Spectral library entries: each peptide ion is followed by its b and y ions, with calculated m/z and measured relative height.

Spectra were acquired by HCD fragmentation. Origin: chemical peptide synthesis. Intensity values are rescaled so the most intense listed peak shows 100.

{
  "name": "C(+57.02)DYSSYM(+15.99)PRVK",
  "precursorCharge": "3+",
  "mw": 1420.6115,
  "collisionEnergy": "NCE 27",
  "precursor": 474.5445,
  "MZ": [492.2526,499.3351,573.7842,276.0649,448.7366,631.2977,147.1128,646.3705,405.2206,439.1282,323.6889,983.4979,809.4338,896.4658,250.1712,613.1923,776.2556,526.1602,246.1812,402.2823],
  "rel": [100,100,94,54,47,47,28,23,22,16,11,11,10,10,8,6,6,4,1,1],
  "assignment": ["y8++","y4","y9++","b2","y7++","y10++","y1","y5","y6++","b3","y5++","y8","y6","y7","y4++","b5","b6","b4","y2","y3"]
}

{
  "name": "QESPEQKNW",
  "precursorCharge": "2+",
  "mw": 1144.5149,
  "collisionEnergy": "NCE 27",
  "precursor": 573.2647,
  "MZ": [401.1981,801.3890,888.4210,258.1085,205.0972,447.2350,319.1401,345.1405,444.7141,575.2936,471.2198,704.3362,1017.4636,442.1932,699.2944,827.3893,941.4323,571.2358],
  "rel": [100,95,94,74,38,38,33,32,30,27,14,14,11,10,9,9,9,8],
  "assignment": ["y6++","y6","y7","b2","y1","y3","y2","b3","y7++","y4","b8++","y5","y8","b4","b6","b7","b8","b5"]
}

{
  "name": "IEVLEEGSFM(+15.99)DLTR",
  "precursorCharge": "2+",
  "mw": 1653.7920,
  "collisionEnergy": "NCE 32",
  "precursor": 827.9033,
  "MZ": [243.1339,342.2024,942.4349,1071.4775,1200.5201,1313.6042,389.2507,175.1190,885.4135,276.1666,504.2776,798.3815,1412.6726,651.3130,455.2864,584.3290],
  "rel": [100,40,25,20,20,12,11,7,7,6,6,5,5,4,3,1],
  "assignment": ["b2","b3","y8","y9","y10","y11","y3","y1","y7","y2","y4","y6","y12","y5","b4","b5"]
}

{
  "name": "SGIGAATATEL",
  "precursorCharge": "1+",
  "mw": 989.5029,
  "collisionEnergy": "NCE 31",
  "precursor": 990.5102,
  "MZ": [457.2405,386.2034,558.2882,629.3253,362.1922,315.1663,261.1445,730.3730,534.2770,859.4156,433.2293,258.1448],
  "rel": [100,84,76,44,43,38,22,22,21,13,11,10],
  "assignment": ["b6","b5","b7","b8","y3","b4","y2","b9","y5","b10","y4","b3"]
}

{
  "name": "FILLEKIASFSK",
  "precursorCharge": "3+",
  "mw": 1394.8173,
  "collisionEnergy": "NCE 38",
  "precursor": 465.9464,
  "MZ": [539.2824,652.3665,234.1448,468.2453,261.1598,780.4614,909.5040,147.1128,381.2133,511.7977,390.7343,1022.5881,568.3397,374.2438,455.2556],
  "rel": [100,79,75,61,48,46,45,34,33,19,15,15,13,11,6],
  "assignment": ["y5","y6","y2","y4","b2","y7","y8","y1","y3","y9++","y7++","y9","y10++","b3","y8++"]
}

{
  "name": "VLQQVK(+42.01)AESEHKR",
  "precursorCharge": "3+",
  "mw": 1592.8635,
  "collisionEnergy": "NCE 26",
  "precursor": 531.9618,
  "MZ": [691.3628,627.3335,747.9048,563.3042,213.1598,513.7700,428.7172,341.2183,856.4272,175.1190,656.3475,785.3900,1026.5327,393.1987,440.2728,469.2769,568.3453,1125.6011],
  "rel": [100,35,26,19,17,16,7,4,4,3,3,3,3,1,1,1,1,1],
  "assignment": ["y11++","y10++","y12++","y9++","b2","y8++","y7++","b3","y7","y1","y5","y6","y8","y6++","y3","b4","b5","y9"]
}

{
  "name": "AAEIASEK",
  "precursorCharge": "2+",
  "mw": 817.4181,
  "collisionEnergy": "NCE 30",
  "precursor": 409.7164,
  "MZ": [676.3512,143.0815,434.2245,547.3086,363.1874,747.3883,147.1128,272.1241,276.1554,274.1579,385.2082,374.1978],
  "rel": [100,90,89,78,67,36,35,26,20,12,3,1],
  "assignment": ["y6","b2","y4","y5","y3","y7","y1","b3","y2","y5++","b4","y7++"]
}

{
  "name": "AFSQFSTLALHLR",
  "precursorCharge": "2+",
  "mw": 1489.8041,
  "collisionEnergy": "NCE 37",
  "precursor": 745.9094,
  "MZ": [910.5469,1057.6152,219.1128,609.3831,175.1190,722.4672,538.3460,823.5148,425.2619,1185.6738,288.2030,1272.7059,306.1448],
  "rel": [100,98,69,51,48,41,39,38,33,21,20,20,10],
  "assignment": ["y8","y9","b2","y5","y1","y6","y4","y7","y3","y10","y2","y11","b3"]
}

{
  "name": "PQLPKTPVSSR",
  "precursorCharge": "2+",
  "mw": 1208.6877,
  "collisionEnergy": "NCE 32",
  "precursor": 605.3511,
  "MZ": [871.4996,226.1186,339.2027,984.5837,545.3042,492.7955,646.3519,436.2554,774.4468,556.8248,175.1190,1112.6422,349.1830,387.7271,665.3981],
  "rel": [100,88,35,21,13,11,9,8,6,5,3,2,1,1,1],
  "assignment": ["y8","b2","b3","y9","y5","y9++","y6","b4","y7","y10++","y1","y10","y3","y7++","b6"]
}

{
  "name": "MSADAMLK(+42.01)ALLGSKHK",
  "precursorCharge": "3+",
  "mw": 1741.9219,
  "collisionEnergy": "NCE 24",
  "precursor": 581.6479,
  "MZ": [806.4480,762.9319,727.4134,219.0798,669.9000,634.3814,556.3202,568.8611,669.4042,284.1717,782.4883,853.5254,147.1128,290.1169,405.1439,445.7092,512.3191,1023.6309,1136.7150],
  "rel": [100,59,19,10,9,6,3,3,3,2,2,2,1,1,1,1,1,1,1],
  "assignment": ["y15++","y14++","y13++","b2","y12++","y11++","y5","y10++","y6","y2","y7","y8","y1","b3","b4","b8++","y9++","y9","y10"]
}

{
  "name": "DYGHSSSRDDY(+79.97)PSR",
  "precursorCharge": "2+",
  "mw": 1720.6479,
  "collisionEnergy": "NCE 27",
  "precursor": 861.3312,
  "MZ": [803.8177,602.2334,1120.4290,1005.4020,722.2861,717.2604,359.2037,693.7753,890.3751,175.1190,625.2459,832.2873,1249.4845,1363.4586,473.1779,1162.4525,560.2100],
  "rel": [100,42,34,19,16,13,9,6,5,4,4,4,4,4,3,3,2],
  "assignment": ["y13++","y4","b10","b9","y12++","y5","y3","y11++","b8","y1","y10++","y6","y10","b11","b4","y9","b5"]
}

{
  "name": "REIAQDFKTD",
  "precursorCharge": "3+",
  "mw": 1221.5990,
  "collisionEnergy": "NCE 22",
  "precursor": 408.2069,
  "MZ": [399.2350,470.2722,625.2828,510.2558,363.1874,286.1510,134.0448,598.3307,753.3414,235.6397,299.6690,377.1743,713.3577,235.0925,545.2880,255.6316,313.1450,357.1825,860.4261],
  "rel": [100,92,67,25,17,15,11,11,11,10,8,6,5,4,4,3,3,2,2],
  "assignment": ["b3","b4","y5","y4","y3","b2","y1","b5","y6","b4++","b5++","y6++","b6","y2","b9++","y4++","y5++","b6++","b7"]
}

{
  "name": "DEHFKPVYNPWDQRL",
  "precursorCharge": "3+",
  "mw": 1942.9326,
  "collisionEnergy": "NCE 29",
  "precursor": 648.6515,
  "MZ": [814.4206,407.7140,416.2616,531.2885,717.3679,382.1357,508.7455,529.2042,928.4636,1130.5265,657.2991,1016.4836,853.4203,427.2138,565.7669,614.2933,1091.5269,464.7354,644.3276,377.6796,708.3751,764.8464,781.9094,1287.6481,245.0768,288.2030,850.4388,132.1019],
  "rel": [100,62,51,26,25,22,19,14,13,10,9,9,8,6,6,6,6,5,5,3,3,3,3,3,2,2,2,1],
  "assignment": ["y6","y6++","y3","y4","y5","b3","b8++","b4","y7","b9","b5","b8","b7","b7++","b9++","b10++","y8","y7++","y10++","b6++","y11++","b12++","y12++","y10","b2","y2","y13++","y1"]
}